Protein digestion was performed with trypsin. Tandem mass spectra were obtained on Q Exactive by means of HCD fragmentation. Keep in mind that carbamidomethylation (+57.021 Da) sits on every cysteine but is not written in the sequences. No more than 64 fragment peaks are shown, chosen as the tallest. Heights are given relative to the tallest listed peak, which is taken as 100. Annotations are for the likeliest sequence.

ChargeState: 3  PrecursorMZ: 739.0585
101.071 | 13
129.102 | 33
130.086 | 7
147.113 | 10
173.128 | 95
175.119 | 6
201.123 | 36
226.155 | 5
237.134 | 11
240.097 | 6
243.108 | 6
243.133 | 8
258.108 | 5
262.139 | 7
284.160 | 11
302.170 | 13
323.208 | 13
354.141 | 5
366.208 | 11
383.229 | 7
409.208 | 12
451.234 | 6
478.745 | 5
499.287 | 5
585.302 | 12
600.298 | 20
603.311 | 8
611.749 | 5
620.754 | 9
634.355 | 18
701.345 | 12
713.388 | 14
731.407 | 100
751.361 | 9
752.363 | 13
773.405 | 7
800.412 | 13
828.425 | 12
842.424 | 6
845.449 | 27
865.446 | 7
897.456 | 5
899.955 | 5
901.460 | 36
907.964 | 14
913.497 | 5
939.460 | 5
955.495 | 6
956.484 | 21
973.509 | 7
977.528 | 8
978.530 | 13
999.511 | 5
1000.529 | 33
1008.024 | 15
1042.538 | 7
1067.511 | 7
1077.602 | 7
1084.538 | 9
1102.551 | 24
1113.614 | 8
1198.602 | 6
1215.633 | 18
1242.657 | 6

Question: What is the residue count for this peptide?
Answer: A total of 19 residues.

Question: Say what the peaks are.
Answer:
731.407  y6+
173.128  a2+
901.460  b8+
201.123  b2+
129.102  y1-H2O+
1000.529  b9+
845.449  y7+
1102.551  y9+
956.484  y8-NH3+
1215.633  y10+
634.355  y5+
1008.024  y17++
907.964  y15++
101.071  imm. Q
323.208  PPK internal
302.170  b3+
585.302  PPKFD internal
409.208  y3+
828.425  y7-NH3+
284.160  b3-H2O+
366.208  y6++
147.113  y1+
1084.538  y9-H2O+
1113.614  b10+
243.133  LQ(deam) internal
130.086  y1-NH3+
383.229  b4-H2O+
973.509  y8+
773.405  b7+
262.139  y2+
1242.657  b11+
243.108  QN internal
451.234  b8++
955.495  y8-H2O+
1198.602  y10-NH3+
999.511  y17-NH3++
226.155  PK internal
478.745  y8-NH3++
258.108  Q(deam)Q internal

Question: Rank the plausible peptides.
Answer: TVTVKEDQVLQ(deam)QNPPKFDK (prob. 0.99)

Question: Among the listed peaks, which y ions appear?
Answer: y1, y2, y3, y5, y6, y7, y8, y9, y10, y15 and y17.

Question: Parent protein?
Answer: Myosin-6 (MYH6, P13533), residues 68 to 86.

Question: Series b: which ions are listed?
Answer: b2, b3, b7, b8, b9, b10 and b11.

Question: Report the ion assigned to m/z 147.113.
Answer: Identity of m/z 147.113: y1+ - the last residue (K), charge 1+.